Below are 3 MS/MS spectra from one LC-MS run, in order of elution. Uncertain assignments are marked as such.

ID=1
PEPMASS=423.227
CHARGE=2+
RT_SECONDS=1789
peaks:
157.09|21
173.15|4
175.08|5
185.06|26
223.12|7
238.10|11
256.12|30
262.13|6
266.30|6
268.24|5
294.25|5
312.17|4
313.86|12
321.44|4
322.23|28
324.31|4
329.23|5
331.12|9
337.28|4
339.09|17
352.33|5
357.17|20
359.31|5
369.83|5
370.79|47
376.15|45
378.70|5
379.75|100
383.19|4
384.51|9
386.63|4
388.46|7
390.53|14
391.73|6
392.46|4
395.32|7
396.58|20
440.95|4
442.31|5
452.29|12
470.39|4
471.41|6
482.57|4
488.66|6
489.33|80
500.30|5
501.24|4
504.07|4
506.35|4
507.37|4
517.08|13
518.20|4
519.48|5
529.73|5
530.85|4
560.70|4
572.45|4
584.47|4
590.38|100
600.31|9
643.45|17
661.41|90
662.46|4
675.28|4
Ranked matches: not identified

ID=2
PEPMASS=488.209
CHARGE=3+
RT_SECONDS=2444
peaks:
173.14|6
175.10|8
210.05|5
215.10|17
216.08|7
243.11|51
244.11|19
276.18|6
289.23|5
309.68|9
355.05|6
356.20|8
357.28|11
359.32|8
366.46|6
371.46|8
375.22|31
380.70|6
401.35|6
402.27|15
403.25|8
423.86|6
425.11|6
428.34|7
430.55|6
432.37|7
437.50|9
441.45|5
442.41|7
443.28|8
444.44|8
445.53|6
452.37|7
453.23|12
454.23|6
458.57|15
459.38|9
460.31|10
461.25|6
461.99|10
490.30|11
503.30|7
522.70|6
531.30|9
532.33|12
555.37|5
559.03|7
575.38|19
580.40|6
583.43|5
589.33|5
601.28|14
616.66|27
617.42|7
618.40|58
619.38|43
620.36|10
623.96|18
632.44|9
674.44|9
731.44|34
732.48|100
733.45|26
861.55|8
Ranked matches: unknown

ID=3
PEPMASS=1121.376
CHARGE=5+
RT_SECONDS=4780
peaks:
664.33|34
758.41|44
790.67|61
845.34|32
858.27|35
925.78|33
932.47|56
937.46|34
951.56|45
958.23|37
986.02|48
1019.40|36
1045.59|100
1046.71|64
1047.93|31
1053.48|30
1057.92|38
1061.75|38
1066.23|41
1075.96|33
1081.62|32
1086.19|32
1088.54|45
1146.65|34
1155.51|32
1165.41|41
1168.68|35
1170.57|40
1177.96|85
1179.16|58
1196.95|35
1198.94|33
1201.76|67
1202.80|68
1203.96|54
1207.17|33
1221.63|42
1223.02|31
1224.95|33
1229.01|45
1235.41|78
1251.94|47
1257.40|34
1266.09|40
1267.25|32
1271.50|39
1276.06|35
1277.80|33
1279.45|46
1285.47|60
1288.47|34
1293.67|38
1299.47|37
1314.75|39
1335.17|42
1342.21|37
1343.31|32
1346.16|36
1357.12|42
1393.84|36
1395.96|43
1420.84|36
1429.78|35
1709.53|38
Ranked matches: unknown

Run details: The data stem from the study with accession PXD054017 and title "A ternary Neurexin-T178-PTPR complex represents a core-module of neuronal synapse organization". Organisms in this study: Mus musculus and Rattus norvegicus. Brain or neuron membrane fractions solubilized in CL-91, affinity-purified, run briefly on SDS-PAGE, lanes cut in two sections, in-gel trypsin digest; nanoLC C18, acetic acid/acetonitrile gradient, Orbitrap Elite (CID top10) or Q Exactive HF-X (HCD top25), positive mode. Conditions of this sample: material: brain membrane fraction; treatment: affinity purification with anti-GBRA1; method: Orbitrap Elite, CID top10. Protease: trypsin. Low-resolution MS/MS; allow 0.5 m/z on fragment masses.